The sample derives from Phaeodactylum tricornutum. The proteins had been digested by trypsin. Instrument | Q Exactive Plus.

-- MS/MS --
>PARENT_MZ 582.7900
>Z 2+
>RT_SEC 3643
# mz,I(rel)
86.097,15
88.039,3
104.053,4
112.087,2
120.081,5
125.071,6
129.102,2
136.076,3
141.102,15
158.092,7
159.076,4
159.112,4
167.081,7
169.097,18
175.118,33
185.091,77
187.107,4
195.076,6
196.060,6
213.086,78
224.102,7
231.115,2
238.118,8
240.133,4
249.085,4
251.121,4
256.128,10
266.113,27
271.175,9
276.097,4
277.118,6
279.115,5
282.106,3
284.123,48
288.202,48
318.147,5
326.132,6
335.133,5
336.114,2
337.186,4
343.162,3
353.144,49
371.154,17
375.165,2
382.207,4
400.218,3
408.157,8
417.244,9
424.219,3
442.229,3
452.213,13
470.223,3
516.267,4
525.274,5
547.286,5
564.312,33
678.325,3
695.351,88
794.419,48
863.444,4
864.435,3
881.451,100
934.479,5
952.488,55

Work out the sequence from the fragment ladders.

The neutral mass of the precursor (m/z 582.7900, 2+) is 1163.565 Da.

y ladder, read from the C-terminal end, beginning with water plus a proton (19.018):
y1 175.118: +156.100 = R
y2 288.202: +113.084 = L/I
y3 417.244: +129.042 = E
y4 564.312: +147.068 = F
y5 695.351: +131.039 = M
y6 794.419: +99.068 = V
y7 881.451: +87.032 = S
y8 952.488: +71.037 = A
Taking the last y ion from MH+ leaves 212.08 = possibly D + P (order not shown)

We read the b series from the N-terminus, starting from a proton (1.007):
b2 213.086: +212.079 = possibly D + P (order not shown)
b3 284.123: +71.037 = A
b4 371.154: +87.031 = S
b5 470.223: +99.069 = V

Combined: (212.079 Da)ASVMFELR. These steps give only the mass of each gap. Mass does not tell L from I, so L stands for either.

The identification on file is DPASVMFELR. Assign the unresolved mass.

212.079 Da is DP, whose residues add up to 212.080.
The whole peptide comes to 1163.564 Da, against 1163.565 measured.

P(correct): 99%
Fragment matches:
86.097	L/I immonium
88.039	a1
104.053	M immonium
112.087	R-NH3 immonium
120.081	F immonium
141.102	internal PA-CO
158.092	y1-NH3
159.076	internal AS
159.112	internal SV-CO
169.097	internal PA
175.118	y1
185.091	a2
187.107	internal SV
195.076	b2-H2O
213.086	b2
231.115	internal VM
251.121	internal MF-CO
256.128	a3
266.113	b3-H2O
271.175	y2-NH3
277.118	internal FE
279.115	internal MF
284.123	b3
288.202	y2
318.147	internal SVM
343.162	a4
353.144	b4-H2O
371.154	b4
400.218	y3-NH3
408.157	internal MFE
417.244	y3
442.229	a5
452.213	b5-H2O
470.223	b5
516.267	y9-H2O^2+
525.274	y9^2+
547.286	y4-NH3
564.312	y4
678.325	y5-NH3
695.351	y5
794.419	y6
863.444	y7-H2O
881.451	y7
934.479	y8-H2O
952.488	y8